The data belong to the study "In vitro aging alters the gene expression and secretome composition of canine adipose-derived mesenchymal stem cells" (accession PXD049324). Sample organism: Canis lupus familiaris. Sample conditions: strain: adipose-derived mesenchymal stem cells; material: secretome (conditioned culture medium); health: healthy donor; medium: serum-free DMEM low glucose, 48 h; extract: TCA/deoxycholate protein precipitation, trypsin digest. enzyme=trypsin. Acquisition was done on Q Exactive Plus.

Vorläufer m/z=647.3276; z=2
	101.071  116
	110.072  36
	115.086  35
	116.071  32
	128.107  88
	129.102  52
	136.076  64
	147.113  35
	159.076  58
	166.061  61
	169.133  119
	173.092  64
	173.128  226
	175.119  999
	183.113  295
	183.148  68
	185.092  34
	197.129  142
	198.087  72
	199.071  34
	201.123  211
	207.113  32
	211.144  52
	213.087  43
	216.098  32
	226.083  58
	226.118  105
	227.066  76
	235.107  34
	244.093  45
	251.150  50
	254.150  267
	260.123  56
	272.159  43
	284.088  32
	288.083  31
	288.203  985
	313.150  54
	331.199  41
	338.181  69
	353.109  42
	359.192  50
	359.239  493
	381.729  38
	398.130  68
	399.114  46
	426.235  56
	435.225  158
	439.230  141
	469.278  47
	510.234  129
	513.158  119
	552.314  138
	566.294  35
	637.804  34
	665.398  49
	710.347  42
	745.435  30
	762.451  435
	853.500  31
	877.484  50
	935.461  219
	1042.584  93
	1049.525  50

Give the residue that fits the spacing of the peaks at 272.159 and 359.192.
Delta = 87.033; match: serine (S) (residue mass 87.032).

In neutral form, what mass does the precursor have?
The neutral mass is 1292.641 Da, from (m/z − 1.00728) × 2.

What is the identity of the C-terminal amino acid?
R, that is, arginine.

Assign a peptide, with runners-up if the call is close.
1) VTASPQSLC[Trioxidation]ALR 0.90

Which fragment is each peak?
101.071 = imm Q, 159.076 = int(AS), 173.092 = int(TA), 173.128 = a2+, 175.119 = y1+, 183.113 = b2-H2O+, 185.092 = int(SP), 198.087 = int(QS-H2O), 201.123 = b2+, 216.098 = int(QS), 226.118 = int(PQ), 254.150 = b3-H2O+, 260.123 = int(TAS), 272.159 = b3+, 288.203 = y2+, 313.150 = int(SPQ), 331.199 = a4+, 359.192 = b4+, 359.239 = y3+, 426.235 = int(PQSL), 510.234 = y4+, 566.294 = b6-H2O+, 710.347 = y6+, 935.461 = y8+

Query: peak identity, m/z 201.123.
At m/z 201.123: b2+, corresponding to the first 2 residues (VT), charge 1+.

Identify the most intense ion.
m/z 175.119 is due to y1+, that is, the last residue (R), charge 1+.

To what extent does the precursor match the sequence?
We calculate m/z 647.3270, so the error is +0.9 ppm.

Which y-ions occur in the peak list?
y1, y2, y3, y4, y6 and y8.